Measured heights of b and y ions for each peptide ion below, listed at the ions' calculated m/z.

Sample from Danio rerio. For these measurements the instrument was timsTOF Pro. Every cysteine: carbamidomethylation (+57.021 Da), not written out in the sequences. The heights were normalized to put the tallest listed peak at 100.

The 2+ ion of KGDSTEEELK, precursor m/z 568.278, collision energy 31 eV
260.197|46 y2
301.151|50 b3
388.183|25 b4
389.239|75 y3
489.230|38 b5
518.282|100 y4
618.273|71 b6
647.325|21 y5
747.316|56 b7
748.372|9 y6
835.404|42 y7
876.358|57 b8
950.431|18 y8
989.442|26 b9
1007.453|20 y9

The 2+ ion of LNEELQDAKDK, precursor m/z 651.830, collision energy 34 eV
262.140|46 y2
390.235|56 y3
461.272|100 y4
486.219|38 b4
576.299|89 y5
599.304|85 b5
704.357|41 y6
727.362|20 b6
817.441|59 y7
946.484|16 y8
1075.527|15 y9
1189.570|18 y10

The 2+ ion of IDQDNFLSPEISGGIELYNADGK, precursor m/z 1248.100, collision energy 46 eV
319.161|71 y3
357.177|99 b3
390.198|68 y4
472.204|30 b4
504.241|28 y5
586.247|29 b5
667.305|100 y6
733.315|50 b6
780.389|59 y7
846.399|61 b7
909.431|61 y8
933.431|38 b8
1030.484|54 b9
1079.537|25 y10
1136.558|62 y11
1223.590|28 y12
1336.674|46 y13
1562.770|38 y15

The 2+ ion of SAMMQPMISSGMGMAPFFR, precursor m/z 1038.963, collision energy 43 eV
290.117|100 b3
322.187|45 y2
421.157|49 b4
549.216|80 b5
566.309|58 y4
637.346|72 y5
646.269|14 b6
768.386|13 y6
777.309|17 b7
825.408|35 y7
890.393|17 b8
956.448|13 y8
1013.470|67 y9
1528.711|13 y14

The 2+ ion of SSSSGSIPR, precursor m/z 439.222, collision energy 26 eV
262.103|15 b3
272.172|43 y2
385.256|31 y3
472.288|48 y4
493.189|17 b6
529.309|100 y5
616.341|29 y6
703.326|22 b8
703.373|40 y7
790.405|11 y8

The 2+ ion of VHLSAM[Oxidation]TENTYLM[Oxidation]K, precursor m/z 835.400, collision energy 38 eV
237.135|35 b2
294.148|89 y2
350.219|100 b3
407.232|34 y3
437.251|91 b4
508.288|69 b5
570.296|46 y4
655.323|47 b6
671.343|21 y5
756.371|29 b7
785.386|9 y6
885.413|19 b8
914.429|19 y7
999.456|18 b9
1015.477|9 y8
1100.504|39 b10
1162.512|34 y9
1233.549|9 y10
1263.567|25 b11
1320.581|32 y11
1433.665|35 y12

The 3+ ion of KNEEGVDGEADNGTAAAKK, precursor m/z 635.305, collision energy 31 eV
323.698|28 y7^2+
346.245|58 y3
372.188|21 b3
380.719|66 y8^2+
417.282|13 y4
438.233|66 y9^2+
473.751|100 y10^2+
479.709|57 b9^2+
488.319|32 y5
501.230|40 b4
558.252|26 b5
566.783|64 y12^2+
589.367|27 y6
624.297|47 y13^2+
646.388|33 y7
657.320|52 b6
658.273|14 b13^2+
673.831|53 y14^2+
760.431|16 y8
766.863|48 y16^2+
772.347|58 b7
829.369|42 b8
831.384|14 y17^2+
875.458|44 y9
946.495|40 y10
958.411|68 b9
1029.448|40 b10
1132.559|11 y12
1144.475|61 b11
1247.586|13 y13

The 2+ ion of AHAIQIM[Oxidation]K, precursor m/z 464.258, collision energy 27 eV
209.103|51 b2
280.140|100 b3
294.148|53 y2
393.224|43 b4
407.232|48 y3
521.283|42 b5
535.291|8 y4
648.375|9 y5
719.412|67 y6
781.403|21 b7

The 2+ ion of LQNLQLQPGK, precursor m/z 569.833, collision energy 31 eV
204.134|13 y2
242.150|35 b2
301.187|66 y3
356.193|100 b3
429.246|42 y4
469.277|78 b4
542.330|46 y5
597.336|29 b5
670.388|55 y6
710.420|40 b6
783.472|47 y7
838.478|25 b7
897.515|80 y8
1025.574|19 y9

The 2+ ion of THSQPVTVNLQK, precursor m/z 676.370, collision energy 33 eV
239.114|50 b2
275.171|40 y2
326.146|55 b3
388.255|43 y3
454.204|100 b4
502.298|62 y4
551.257|39 b5
601.367|14 y5
650.326|39 b6
702.414|76 y6
751.373|41 b7
801.483|9 y7
850.442|30 b8
898.536|74 y8
964.485|59 b9
1026.594|21 y9
1077.569|17 b10
1113.626|46 y10

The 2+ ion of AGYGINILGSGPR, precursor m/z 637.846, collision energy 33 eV
272.172|24 y2
292.129|23 b3
329.193|20 y3
349.151|37 b4
416.225|26 y4
462.235|37 b5
473.247|89 y5
576.278|17 b6
586.331|100 y6
689.362|23 b7
699.415|13 y7
802.446|17 b8
813.458|11 y8
859.467|10 b9
926.542|18 y9
946.499|5 b10
983.563|21 y10
1100.573|24 b12
1146.627|18 y11

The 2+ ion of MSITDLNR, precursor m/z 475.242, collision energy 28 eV
219.080|3 b2
289.162|16 y2
332.164|9 b3
402.246|86 y3
433.212|7 b4
517.273|59 y4
548.238|3 b5
618.321|94 y5
731.405|100 y6
818.437|23 y7

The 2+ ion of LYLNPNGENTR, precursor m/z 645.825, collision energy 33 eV
276.167|90 y2
390.210|47 y3
576.274|97 y5
787.369|100 y7
901.412|17 y8
901.441|52 b8
1014.496|22 y9
1015.484|42 b9